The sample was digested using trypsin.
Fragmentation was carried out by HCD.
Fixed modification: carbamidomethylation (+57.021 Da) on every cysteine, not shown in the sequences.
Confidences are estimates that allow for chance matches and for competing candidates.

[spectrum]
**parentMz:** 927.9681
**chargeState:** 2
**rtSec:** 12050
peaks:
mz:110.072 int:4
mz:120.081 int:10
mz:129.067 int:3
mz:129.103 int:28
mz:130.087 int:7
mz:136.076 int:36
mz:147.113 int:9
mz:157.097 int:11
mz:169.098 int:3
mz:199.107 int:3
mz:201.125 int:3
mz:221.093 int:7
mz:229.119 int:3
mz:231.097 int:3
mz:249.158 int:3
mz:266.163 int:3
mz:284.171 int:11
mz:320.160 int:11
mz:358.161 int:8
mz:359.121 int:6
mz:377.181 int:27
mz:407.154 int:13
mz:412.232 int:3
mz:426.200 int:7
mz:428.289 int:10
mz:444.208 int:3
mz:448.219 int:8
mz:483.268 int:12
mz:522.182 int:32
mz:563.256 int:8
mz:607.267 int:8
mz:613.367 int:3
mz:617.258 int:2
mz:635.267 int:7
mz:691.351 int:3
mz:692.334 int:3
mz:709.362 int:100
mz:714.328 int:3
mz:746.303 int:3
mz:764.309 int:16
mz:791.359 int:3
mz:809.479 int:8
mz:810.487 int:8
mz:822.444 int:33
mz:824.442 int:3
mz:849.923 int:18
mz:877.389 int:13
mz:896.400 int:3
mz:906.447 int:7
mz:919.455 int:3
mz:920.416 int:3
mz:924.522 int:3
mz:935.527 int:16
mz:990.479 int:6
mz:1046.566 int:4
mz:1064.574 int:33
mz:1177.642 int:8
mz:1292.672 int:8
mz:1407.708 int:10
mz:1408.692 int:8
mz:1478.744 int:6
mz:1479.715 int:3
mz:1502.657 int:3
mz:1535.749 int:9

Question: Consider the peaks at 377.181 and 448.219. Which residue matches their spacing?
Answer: Delta = 71.038; match: alanine (A) (residue mass 71.037).

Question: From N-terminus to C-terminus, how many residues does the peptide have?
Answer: Residues: 16.

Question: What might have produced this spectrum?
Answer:
- [Carbamyl]-IYGADDIELLPEAQHK | almost certain

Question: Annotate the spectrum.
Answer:
ion	m/z
Imm-H	110.07
int(GA)	129.07
a1	129.10
y1-NH3	130.09
Imm-Y	136.08
y1	147.11
b1	157.10
int(DI-CO)	201.13
int(YG)	221.09
int(DI)	229.12
y2-H2O	266.16
y2	284.17
b2	320.16
int(DIE)	358.16
int(GADD)	359.12
b3	377.18
int(YGAD)	407.15
y3	412.23
int(PEAQ)	426.20
b4	448.22
y4	483.27
b5	563.26
y6-H2O	691.35
y6-NH3	692.33
y6	709.36
b7	791.36
y7	822.44
y15^2	849.92
precursor-NH3^2	919.46
y8	935.53
y9-H2O	1046.57
y9	1064.57
y10	1177.64
y11	1292.67
y12	1407.71
y13	1478.74
y14	1535.75

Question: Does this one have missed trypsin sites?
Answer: Zero missed sites.

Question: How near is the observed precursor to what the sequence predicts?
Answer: Expected m/z 927.9652; deviation +3.1 ppm.

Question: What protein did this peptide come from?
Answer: C-1-tetrahydrofolate synthase, cytoplasmic (MTHFD1, P11586), residues 833 to 848.

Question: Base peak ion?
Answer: Peak m/z 709.362 -> y6: the last 6 residues (PEAQHK), charge 1+.